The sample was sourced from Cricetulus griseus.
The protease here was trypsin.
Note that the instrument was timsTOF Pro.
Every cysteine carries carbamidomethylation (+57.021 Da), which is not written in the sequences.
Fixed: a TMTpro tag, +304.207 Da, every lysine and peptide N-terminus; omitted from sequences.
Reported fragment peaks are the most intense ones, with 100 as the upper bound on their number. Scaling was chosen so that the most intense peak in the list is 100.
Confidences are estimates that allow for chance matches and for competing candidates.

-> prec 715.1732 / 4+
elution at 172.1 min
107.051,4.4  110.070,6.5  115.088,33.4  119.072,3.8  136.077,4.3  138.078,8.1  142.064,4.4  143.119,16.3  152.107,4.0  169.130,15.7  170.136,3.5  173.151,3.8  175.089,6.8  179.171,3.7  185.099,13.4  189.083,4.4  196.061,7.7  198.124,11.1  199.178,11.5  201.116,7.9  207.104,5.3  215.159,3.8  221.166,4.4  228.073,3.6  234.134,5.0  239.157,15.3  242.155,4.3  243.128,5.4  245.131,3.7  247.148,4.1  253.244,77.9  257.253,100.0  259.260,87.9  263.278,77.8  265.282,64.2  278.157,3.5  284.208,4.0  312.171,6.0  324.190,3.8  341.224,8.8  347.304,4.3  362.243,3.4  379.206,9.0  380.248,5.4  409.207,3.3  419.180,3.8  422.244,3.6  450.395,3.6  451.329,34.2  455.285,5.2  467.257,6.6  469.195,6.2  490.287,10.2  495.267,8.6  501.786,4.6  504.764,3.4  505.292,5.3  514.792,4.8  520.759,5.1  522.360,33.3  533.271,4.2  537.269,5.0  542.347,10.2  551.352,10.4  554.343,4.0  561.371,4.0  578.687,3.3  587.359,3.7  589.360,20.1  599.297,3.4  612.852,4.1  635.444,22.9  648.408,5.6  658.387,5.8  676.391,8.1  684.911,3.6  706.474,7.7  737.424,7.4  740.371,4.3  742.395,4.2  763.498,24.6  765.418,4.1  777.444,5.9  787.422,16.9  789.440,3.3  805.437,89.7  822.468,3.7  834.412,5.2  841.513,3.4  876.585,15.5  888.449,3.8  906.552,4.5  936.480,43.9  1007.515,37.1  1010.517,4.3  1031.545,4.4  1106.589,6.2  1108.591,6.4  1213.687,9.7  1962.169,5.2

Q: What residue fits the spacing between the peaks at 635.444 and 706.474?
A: The gap equals 71.030 and corresponds to alanine (A), which has a residue mass of 71.037.

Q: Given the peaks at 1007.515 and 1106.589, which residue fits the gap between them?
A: The gap comes to 99.074. The residue that fits is valine (V), residue mass 99.068.

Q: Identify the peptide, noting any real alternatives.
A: GQVSEMAVLLIDPVPQIGALAK
Estimated probability: 0.99

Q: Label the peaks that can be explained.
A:
522.36  y2
635.44  y3
706.47  y4
763.50  y5
876.59  y6
551.35  y8²⁺
362.24  b1
490.29  b2
589.36  b3
676.39  b4
805.44  b5
936.48  b6
1007.52  b7
1106.59  b8
658.39  b4-H2O
787.42  b5-H2O
561.37  a3
777.44  a5
409.21  internal-DPVP
455.29  internal-LLID

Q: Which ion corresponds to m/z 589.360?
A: It is b3 at m/z 589.360: the first 3 residues (GQV), charge 1+.

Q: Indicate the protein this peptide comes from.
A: Condensin complex subunit 1 (Ncapd2, A0A9J7GFE8), residues 1119 to 1140.

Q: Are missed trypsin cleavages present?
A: No, none.

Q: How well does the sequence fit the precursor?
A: The calculated m/z equals 715.1734; accordingly, the error equals -0.2 ppm.